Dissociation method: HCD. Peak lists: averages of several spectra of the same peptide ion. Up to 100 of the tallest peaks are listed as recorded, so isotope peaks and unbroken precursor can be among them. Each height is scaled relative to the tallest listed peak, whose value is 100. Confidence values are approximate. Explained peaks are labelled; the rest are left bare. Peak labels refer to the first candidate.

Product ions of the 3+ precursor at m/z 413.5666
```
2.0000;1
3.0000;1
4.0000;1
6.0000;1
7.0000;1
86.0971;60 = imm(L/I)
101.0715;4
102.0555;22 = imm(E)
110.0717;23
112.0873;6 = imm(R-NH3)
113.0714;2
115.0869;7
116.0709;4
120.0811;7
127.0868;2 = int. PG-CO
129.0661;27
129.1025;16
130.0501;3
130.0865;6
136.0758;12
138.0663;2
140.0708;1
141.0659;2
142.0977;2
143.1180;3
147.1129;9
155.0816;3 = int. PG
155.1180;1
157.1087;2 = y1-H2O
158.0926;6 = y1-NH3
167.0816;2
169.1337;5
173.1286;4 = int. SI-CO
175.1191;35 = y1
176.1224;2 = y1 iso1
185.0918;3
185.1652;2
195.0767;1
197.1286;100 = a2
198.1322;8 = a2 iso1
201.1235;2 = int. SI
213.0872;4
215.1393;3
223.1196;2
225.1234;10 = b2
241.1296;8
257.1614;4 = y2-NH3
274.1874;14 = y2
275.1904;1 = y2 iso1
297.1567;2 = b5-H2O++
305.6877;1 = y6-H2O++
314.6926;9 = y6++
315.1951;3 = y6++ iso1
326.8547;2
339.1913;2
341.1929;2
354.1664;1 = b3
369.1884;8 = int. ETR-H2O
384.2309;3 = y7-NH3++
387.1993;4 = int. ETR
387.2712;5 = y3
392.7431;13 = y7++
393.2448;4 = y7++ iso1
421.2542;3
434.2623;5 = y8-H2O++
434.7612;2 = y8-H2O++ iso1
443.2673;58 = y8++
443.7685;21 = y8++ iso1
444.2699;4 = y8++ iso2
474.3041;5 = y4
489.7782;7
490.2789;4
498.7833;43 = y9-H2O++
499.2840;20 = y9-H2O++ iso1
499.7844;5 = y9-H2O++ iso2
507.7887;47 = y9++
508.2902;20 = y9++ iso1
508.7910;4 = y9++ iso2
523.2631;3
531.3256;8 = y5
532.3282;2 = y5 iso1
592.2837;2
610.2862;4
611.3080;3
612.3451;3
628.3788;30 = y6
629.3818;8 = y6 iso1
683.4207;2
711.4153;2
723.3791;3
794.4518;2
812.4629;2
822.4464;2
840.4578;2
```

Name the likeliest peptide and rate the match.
{"E[Glu->pyro-Glu]IETRPGSIVR": 0.99}